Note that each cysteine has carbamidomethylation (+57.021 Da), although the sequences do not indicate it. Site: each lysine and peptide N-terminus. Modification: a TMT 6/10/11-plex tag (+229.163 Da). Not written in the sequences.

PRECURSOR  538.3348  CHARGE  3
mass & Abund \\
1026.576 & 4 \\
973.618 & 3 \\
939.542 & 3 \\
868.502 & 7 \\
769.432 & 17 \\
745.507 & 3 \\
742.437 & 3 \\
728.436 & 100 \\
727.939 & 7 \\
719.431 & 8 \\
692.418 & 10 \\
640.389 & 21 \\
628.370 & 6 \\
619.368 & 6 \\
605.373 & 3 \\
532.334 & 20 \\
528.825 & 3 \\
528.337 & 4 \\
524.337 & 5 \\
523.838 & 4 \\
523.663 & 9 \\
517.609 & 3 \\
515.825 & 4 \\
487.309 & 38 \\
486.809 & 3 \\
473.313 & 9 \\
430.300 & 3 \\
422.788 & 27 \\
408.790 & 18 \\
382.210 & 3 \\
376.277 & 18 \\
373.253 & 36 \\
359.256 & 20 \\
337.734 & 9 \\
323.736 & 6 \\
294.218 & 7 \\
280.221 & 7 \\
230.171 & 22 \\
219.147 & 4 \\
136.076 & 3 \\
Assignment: KSAVETYK (confidence 0.99)
Modifications: only the fixed ones; Bonds covered: 6 of 7; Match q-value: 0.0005
Peak assignments: y1 +K 376.277, y3 +TY 640.389, y4 +E 769.432, y5 +V 868.502, y6 +A 939.542, y7 +S 1026.576, b1++ +K 294.218, b2++ +S 337.734, b3 +A 745.507, b3++ 373.253, b4++ +V 422.788, b5 +E 973.618, b5++ 487.309, b7++ +TY 619.368, y1-NH3 359.256, b6-H2O++ 528.825, precursor-H2O+++ 532.334, Imm-Y 136.076, tag ion 230.171

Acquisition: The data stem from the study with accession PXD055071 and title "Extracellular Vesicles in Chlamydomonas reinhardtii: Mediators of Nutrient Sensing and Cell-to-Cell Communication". In terms of species, the sample is from Chlamydomonas reinhardtii. Sample conditions: material: extracellular vesicles from culture medium. Peptides were produced with trypsin as the protease. Acquisition details: instrument Orbitrap Fusion, fragmentation HCD.